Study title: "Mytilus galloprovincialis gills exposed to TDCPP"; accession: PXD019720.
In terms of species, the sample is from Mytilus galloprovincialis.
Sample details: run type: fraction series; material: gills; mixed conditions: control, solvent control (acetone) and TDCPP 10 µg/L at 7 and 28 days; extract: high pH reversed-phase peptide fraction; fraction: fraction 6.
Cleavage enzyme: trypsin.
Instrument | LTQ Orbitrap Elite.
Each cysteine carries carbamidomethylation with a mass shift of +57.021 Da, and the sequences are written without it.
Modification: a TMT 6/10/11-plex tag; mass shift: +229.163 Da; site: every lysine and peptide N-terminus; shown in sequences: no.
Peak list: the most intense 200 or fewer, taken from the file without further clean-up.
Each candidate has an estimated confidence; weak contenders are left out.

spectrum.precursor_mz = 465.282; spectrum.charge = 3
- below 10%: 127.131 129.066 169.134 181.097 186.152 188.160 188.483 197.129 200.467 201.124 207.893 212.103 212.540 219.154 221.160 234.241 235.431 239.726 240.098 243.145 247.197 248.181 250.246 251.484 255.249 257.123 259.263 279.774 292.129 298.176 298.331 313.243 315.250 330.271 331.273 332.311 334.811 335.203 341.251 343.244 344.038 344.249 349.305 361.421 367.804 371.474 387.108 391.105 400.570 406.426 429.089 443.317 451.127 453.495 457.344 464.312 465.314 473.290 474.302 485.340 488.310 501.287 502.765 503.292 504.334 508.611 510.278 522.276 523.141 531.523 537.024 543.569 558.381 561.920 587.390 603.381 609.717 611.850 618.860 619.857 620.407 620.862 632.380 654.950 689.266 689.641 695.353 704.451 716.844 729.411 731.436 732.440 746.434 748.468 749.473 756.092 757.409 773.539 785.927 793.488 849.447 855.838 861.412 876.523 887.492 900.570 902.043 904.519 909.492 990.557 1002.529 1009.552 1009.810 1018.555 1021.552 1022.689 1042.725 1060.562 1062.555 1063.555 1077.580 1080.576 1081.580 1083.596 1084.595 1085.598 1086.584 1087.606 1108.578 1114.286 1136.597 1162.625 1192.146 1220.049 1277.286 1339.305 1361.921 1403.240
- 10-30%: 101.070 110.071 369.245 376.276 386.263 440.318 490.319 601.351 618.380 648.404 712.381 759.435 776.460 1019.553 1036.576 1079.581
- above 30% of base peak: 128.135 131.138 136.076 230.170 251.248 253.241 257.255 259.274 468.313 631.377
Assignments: 376.276 [y1 +K], 490.319 [y2 +N], 618.380 [y3 +Q], 746.434 [y4 +Q], 909.492 [y5 +Y], 485.340 [b2 +RV], 648.404 [b3 +Y], 776.460 [b4 +Q], 904.519 [b5 +Q], 1018.555 [b6 +N], 473.290 [y2-NH3], 601.351 [y3-NH3], 729.411 [y4-NH3], 468.313 [b2-NH3], 631.377 [b3-NH3], 759.435 [b4-NH3], 887.492 [b5-NH3], 457.344 [a2], 620.407 [a3], 748.468 [a4], 876.523 [a5], 101.070 [immonium Q], 136.076 [immonium Y], 230.170 [intact tag], 127.131 [reporter], 128.135 [reporter], 131.138 [reporter], 632.380 [b3-NH3 M+1], 749.473 [a4 M+1]
Putative peptide: RVYQQNK
Match confidence: very high
Formula: C56[13C]8H106N16[15N]2O16 | Bonds covered: 5 of 6 | Protein match: Eukaryotic translation initiation factor 3 subunit D (MGAL_10B036759, A0A8B6EC57) | Residues: 99-105 | Taxon: Mytilus galloprovincialis | Precursor neutral mass: 1392.824 Da